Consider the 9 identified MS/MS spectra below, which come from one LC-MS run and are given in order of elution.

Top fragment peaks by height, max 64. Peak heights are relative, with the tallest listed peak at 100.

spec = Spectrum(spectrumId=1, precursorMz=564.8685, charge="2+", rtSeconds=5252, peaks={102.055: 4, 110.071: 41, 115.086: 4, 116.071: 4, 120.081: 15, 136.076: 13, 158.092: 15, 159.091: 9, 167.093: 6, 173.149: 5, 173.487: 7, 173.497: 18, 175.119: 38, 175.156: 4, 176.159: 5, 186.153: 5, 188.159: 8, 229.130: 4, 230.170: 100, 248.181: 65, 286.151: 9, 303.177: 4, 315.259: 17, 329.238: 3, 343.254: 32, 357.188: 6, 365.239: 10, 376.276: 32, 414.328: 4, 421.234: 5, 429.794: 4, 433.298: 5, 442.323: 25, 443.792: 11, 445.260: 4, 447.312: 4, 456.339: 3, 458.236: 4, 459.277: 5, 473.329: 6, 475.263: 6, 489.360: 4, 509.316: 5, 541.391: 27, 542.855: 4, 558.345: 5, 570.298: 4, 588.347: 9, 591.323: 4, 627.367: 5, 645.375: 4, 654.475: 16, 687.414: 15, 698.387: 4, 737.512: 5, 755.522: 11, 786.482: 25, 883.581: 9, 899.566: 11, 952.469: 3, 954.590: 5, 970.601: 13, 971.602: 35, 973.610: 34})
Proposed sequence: (+229.16)-LVVITAGAR
ID confidence: confident
Elemental formula: C48[13C]4H94N13[15N]O13
Neutral mass: 1127.722 Da
Fragment matches: 158.092 [y1-NH3], 175.119 [y1], 229.130 [y2-NH3], 230.170 [intact tag], 286.151 [y3-NH3], 303.177 [y3], 315.259 [a1], 343.254 [b1], 357.188 [y4-NH3], 414.328 [a2], 442.323 [b2], 458.236 [y5-NH3], 475.263 [y5], 541.391 [b3], 588.347 [y6], 654.475 [b4], 687.414 [y7], 737.512 [b5-H2O], 755.522 [b5], 786.482 [y8], 883.581 [b7]

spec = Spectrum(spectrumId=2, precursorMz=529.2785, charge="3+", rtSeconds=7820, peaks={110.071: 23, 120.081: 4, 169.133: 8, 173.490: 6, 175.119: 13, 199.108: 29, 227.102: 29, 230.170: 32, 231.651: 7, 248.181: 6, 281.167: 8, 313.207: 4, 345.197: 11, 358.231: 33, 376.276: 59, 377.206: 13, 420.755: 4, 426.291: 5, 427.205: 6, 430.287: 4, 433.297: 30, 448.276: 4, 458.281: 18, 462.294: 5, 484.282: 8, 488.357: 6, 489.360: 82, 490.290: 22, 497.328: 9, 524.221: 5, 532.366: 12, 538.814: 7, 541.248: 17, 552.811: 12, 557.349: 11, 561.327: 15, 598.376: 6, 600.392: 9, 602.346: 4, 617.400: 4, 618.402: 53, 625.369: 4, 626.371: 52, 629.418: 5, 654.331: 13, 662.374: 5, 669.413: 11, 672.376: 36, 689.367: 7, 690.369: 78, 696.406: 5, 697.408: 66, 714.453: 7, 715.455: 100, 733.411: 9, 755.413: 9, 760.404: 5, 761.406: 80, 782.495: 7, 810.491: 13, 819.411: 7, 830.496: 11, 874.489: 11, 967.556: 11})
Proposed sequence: (+229.16)-DLVDM(+15.99)LLNHDR
ID confidence: probable
Elemental formula: C64[13C]4H113N18[15N]O22S
Neutral mass: 1584.814 Da
Fragment matches: 110.071 [immonium H], 175.119 [y1], 230.170 [intact tag], 345.197 [b1], 427.205 [y3], 430.287 [a2], 458.281 [b2], 524.221 [y4-NH3], 541.248 [y4], 557.349 [b3], 654.331 [y5], 672.376 [b4], 755.413 [b5-CH4SO], 819.411 [b5]
Probable second peptide in the scan: (+229.16)-FALPTAHHVLGLPVGK(+229.16), charge 4, m/z 529.58; its peaks: 376.276 [y1], 433.297 [y2], 448.276 [b2], 532.366 [y3], 629.418 [y4], 830.496 [b6], 967.556 [b7]

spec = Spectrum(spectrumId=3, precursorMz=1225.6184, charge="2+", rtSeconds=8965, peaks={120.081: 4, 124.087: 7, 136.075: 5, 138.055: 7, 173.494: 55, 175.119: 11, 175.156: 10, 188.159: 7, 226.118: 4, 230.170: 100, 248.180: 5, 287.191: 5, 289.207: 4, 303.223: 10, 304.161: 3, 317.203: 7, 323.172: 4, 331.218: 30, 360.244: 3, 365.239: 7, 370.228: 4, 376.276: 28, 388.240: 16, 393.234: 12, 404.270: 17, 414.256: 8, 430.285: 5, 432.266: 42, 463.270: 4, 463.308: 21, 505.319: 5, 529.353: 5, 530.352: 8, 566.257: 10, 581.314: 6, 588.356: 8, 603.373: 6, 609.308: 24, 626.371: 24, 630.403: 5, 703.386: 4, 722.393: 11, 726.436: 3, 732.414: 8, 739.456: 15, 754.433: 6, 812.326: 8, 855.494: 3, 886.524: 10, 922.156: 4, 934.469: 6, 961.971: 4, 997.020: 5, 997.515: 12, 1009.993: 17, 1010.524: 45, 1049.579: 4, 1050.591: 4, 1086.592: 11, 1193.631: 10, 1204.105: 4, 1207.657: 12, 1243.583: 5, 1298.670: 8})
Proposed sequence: (+229.16)-TTPPQQDMDGTYFLYSK(+229.16)
ID confidence: confident
Elemental formula: C105[13C]8H170N22[15N]2O34S
Protein: IgG heavy chain (IGHG, L8B0T7)
Neutral mass: 2449.222 Da
Fragment matches: 120.081 [immonium F], 136.075 [immonium Y], 230.170 [intact tag], 303.223 [a1], 323.172 [int PPQ], 331.218 [b1], 376.276 [y1], 404.270 [a2], 414.256 [b2-H2O], 432.266 [b2], 463.308 [y2], 566.257 [int PPQQD], 626.371 [b4], 726.436 [a5], 739.456 [y4], 754.433 [b5], 886.524 [y5], 997.515 [b7], 1009.993 [y15++], 1049.579 [y6], 1050.591 [y6 iso1], 1207.657 [y8], 1243.583 [b9]

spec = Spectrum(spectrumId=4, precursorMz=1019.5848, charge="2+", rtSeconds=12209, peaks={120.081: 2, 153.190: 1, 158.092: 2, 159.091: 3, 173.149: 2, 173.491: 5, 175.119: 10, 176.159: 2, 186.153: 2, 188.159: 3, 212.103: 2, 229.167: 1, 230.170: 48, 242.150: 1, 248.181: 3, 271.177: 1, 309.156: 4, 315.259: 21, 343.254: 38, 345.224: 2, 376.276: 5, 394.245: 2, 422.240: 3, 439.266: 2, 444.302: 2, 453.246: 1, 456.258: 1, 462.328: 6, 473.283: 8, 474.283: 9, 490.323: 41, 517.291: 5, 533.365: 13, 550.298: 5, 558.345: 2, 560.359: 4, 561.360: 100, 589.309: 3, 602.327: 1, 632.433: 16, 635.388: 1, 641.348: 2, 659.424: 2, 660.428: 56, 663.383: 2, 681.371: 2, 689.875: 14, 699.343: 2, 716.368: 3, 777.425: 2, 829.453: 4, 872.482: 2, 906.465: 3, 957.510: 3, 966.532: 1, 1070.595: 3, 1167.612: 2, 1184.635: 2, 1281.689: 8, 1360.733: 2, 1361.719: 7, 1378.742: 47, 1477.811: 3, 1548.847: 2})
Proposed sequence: (+229.16)-LFAVPPNLQLNEQGLR
ID confidence: confident
Elemental formula: C90[13C]4H153N24[15N]O25
Neutral mass: 2037.155 Da
Fragment matches: 120.081 [immonium F], 158.092 [y1-NH3], 175.119 [y1], 212.103 [int PN], 230.170 [intact tag], 242.150 [int LQ], 271.177 [y2-NH3], 309.156 [int PPN], 315.259 [a1], 343.254 [b1], 345.224 [y3], 422.240 [int PPNL], 453.246 [int PNLQ], 456.258 [y4-NH3], 462.328 [a2], 473.283 [y4], 490.323 [b2], 533.365 [a3], 550.298 [int PPNLQ], 561.360 [b3], 602.327 [y5], 632.433 [a4], 641.348 [y11++], 660.428 [b4], 663.383 [int PPNLQL], 689.875 [y12++], 699.343 [y6-NH3], 716.368 [y6], 829.453 [y7], 957.510 [y8], 1070.595 [y9], 1167.612 [y10-NH3], 1184.635 [y10], 1281.689 [y11], 1360.733 [y12-H2O], 1361.719 [y12-NH3], 1378.742 [y12], 1477.811 [y13], 1548.847 [y14]

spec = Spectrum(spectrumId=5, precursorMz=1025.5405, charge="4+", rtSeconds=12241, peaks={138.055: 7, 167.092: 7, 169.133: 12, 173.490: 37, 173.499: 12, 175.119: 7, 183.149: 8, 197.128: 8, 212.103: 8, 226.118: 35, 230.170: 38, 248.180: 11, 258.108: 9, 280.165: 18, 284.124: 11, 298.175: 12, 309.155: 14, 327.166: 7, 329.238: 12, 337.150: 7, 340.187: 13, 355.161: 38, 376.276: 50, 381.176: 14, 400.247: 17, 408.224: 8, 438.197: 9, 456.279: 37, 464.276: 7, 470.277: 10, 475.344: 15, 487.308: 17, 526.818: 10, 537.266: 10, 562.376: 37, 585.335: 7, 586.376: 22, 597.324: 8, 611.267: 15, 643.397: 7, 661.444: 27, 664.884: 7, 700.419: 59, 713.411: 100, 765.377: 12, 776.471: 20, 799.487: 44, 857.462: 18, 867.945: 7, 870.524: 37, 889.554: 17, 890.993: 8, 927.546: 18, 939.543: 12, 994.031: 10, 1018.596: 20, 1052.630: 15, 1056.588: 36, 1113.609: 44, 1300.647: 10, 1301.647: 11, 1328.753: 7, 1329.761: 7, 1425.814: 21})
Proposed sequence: (+229.16)-VSAVNVAGEGPPGETEPVTVAEPQEPPNVELDVSVK(+229.16)
ID confidence: confident
Elemental formula: C174[13C]8H294N42[15N]2O62
Neutral mass: 4098.133 Da
Fragment matches: 169.133 [int PV-CO], 197.128 [int PV], 212.103 [int PN], 226.118 [int PQ], 230.170 [intact tag], 258.108 [int QE], 280.165 [int PVT-H2O], 284.124 [int EGP], 298.175 [int PVT], 309.155 [int PPN], 329.238 [b1], 337.150 [int EPQ-H2O], 355.161 [int EPQ], 376.276 [y1], 381.176 [int EGPP], 408.224 [int PPNV], 438.197 [int EPPN], 475.344 [y2], 487.308 [b3], 537.266 [int PPNVE], 562.376 [y3], 586.376 [b4], 597.324 [int PVTVAE], 611.267 [int PPGETE], 661.444 [y4], 664.884 [y10++], 700.419 [b5], 713.411 [y11++], 776.471 [y5], 799.487 [b6], 870.524 [b7], 889.554 [y6], 927.546 [b8], 1018.596 [y7], 1056.588 [b9], 1113.609 [b10], 1328.753 [y10], 1329.761 [y10 iso1], 1425.814 [y11]

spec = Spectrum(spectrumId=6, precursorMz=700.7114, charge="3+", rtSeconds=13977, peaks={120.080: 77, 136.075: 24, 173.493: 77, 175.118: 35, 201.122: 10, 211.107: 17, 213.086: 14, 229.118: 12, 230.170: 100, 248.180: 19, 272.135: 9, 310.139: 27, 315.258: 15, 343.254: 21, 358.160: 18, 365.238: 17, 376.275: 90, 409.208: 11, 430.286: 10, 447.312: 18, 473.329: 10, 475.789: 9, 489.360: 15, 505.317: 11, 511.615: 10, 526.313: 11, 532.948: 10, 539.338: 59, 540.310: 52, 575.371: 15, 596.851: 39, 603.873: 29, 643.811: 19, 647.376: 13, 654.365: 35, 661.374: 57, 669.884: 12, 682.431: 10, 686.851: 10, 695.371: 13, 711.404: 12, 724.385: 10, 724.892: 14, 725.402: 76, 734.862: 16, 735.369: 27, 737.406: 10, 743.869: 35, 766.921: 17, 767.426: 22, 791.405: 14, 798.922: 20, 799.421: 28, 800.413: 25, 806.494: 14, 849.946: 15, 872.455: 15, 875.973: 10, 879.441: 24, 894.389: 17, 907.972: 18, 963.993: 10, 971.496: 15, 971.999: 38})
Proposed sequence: (+42.01)-SVELEEALPLTTAEGAAK(+229.16)
ID confidence: probable
Elemental formula: C89[13C]4H155N20[15N]O33
Protein: H1.10 linker histone (H1-10, A0A4X1TWR8)
Neutral mass: 2099.112 Da
Fragment matches: 201.122 [a2], 211.107 [b2-H2O], 229.118 [b2], 230.170 [intact tag], 358.160 [b3], 376.275 [y1], 430.286 [y2-NH3], 447.312 [y2], 575.371 [y4]

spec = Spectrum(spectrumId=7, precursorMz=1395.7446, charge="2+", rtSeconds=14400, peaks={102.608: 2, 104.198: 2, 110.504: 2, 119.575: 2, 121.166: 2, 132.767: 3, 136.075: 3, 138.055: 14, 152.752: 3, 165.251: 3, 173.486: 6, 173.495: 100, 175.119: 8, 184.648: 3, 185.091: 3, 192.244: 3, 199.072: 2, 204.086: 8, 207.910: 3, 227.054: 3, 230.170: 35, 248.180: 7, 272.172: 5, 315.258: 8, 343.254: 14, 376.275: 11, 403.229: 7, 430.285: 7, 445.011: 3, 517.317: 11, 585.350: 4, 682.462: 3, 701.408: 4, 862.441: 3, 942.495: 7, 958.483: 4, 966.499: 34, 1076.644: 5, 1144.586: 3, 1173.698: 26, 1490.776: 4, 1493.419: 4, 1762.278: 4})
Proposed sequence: (+229.16)-LSSPSWEDGSTLQPPPAEALLLPR
ID confidence: probable
Elemental formula: C123[13C]4H201N30[15N]O39
Neutral mass: 2789.475 Da
Fragment matches: 175.119 [y1], 230.170 [intact tag], 272.172 [y2], 315.258 [a1], 343.254 [b1], 430.285 [b2], 517.317 [b3], 682.462 [y6], 701.408 [b5], 1076.644 [y10], 1173.698 [y11]

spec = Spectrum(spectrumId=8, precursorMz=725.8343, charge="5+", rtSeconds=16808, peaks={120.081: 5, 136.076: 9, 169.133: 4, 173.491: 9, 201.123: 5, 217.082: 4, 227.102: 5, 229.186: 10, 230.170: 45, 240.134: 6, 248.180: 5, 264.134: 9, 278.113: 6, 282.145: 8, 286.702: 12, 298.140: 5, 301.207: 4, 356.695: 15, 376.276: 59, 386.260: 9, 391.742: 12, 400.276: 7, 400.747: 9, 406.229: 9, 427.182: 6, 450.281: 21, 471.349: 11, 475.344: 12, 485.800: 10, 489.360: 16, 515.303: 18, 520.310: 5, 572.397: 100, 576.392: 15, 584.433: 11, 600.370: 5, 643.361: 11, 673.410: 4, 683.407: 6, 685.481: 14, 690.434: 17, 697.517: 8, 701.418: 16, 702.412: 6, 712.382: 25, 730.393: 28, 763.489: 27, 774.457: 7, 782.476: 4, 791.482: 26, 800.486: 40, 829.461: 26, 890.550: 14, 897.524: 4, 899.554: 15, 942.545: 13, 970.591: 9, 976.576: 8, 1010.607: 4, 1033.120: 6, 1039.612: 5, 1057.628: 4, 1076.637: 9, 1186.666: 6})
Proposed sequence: (+229.16)-AVDQSVLLLK(+229.16)PEAELSPTTVYNLLPVK(+229.16)
ID confidence: confident
Elemental formula: C159[13C]12H285N34[15N]3O47
Neutral mass: 3624.135 Da
Fragment matches: 136.076 [immonium Y], 201.123 [int LS], 227.102 [int PE], 230.170 [intact tag], 278.113 [int YN], 286.702 [y3++], 298.140 [int PEA], 301.207 [b1], 376.276 [y1], 400.276 [b2], 427.182 [int PEAE], 471.349 [int LK(+229.16)], 475.344 [y2], 515.303 [b3], 572.397 [y3], 584.433 [int LLK(+229.16)], 643.361 [b4], 685.481 [y4], 697.517 [int LLLK(+229.16)], 712.382 [b5-H2O], 730.393 [b5], 763.489 [b10++], 829.461 [b6], 942.545 [b7], 976.576 [b14++], 1033.120 [b15++], 1076.637 [b16++]
Probable second peptide in the scan: (+229.16)-LAWTVVASEVVTNSLK(+229.16), charge 3, m/z 725.76; its peaks: 489.360 [y2], 576.392 [y3], 600.370 [b3], 690.434 [y4], 701.418 [b4], 791.482 [y5], 800.486 [b5], 890.550 [y6], 899.554 [b6], 970.591 [b7], 1057.628 [b8], 1186.666 [b9]

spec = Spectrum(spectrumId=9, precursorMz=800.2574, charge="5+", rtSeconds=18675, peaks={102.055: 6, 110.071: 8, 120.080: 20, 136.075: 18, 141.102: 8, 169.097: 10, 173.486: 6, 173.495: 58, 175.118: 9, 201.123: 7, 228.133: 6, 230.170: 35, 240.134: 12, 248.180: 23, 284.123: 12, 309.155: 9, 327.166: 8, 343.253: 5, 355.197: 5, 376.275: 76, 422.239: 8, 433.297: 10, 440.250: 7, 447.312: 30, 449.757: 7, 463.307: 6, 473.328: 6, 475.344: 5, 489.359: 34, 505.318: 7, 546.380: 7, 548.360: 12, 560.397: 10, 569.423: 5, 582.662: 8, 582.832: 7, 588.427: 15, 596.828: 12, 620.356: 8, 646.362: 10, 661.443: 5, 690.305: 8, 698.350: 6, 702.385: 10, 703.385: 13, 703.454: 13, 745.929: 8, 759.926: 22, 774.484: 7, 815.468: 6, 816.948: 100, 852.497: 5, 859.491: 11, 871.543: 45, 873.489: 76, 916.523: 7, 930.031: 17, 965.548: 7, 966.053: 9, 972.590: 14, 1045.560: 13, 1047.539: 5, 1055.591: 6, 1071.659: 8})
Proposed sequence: (+229.16)-LLLADENGHVGGLNLLAAGAMAGVPAASLVTPADVIK(+229.16)
ID confidence: confident
Elemental formula: C173[13C]8H304N44[15N]2O52S
Protein: Solute carrier family 25 member 12 (SLC25A12, A0A8D1PGY1)
Neutral mass: 3996.251 Da
Fragment matches: 102.055 [immonium E], 110.071 [immonium H], 141.102 [int PA-CO], 169.097 [int PA], 201.123 [int SL], 228.133 [int LN], 230.170 [intact tag], 240.134 [int PAA], 284.123 [int PAD], 327.166 [int PAAS], 343.253 [b1], 376.275 [y1], 440.250 [int PAASL], 489.359 [y2], 569.423 [b3], 588.427 [y3], 596.828 [b9++], 646.362 [b10++], 703.385 [b12++], 703.454 [y4], 759.926 [b13++], 774.484 [y5], 816.948 [b14++], 871.543 [y6], 873.489 [b15++], 930.031 [b16++], 965.548 [b17++], 966.053 [b17++ iso1], 972.590 [y7], 1055.591 [b8], 1071.659 [y8]

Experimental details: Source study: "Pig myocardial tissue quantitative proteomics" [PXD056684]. Taxonomy: Sus scrofa domesticus. The study asks how low cumulative doses of doxorubicin affect the myocardium of pigs with pre-existing left ventricular pressure overload from aortic banding. Sixteen pigs were split into control, doxorubicin, banding and banding plus doxorubicin groups, and the heart tissue was analysed by TMT10plex quantitative proteomics, with groups mixed within each multiplex run. Myocardial proteins were digested with trypsin on 30K filters and labelled with TMT10plex. Peptides were separated on a 50 cm C18 nano-column with a 300 min gradient and analysed on an Orbitrap Fusion by DDA with HCD fragmentation. Sample conditions: strain: Large White; material: myocardial tissue. The digestion used trypsin. Instrument: Orbitrap Fusion (fragmentation by HCD).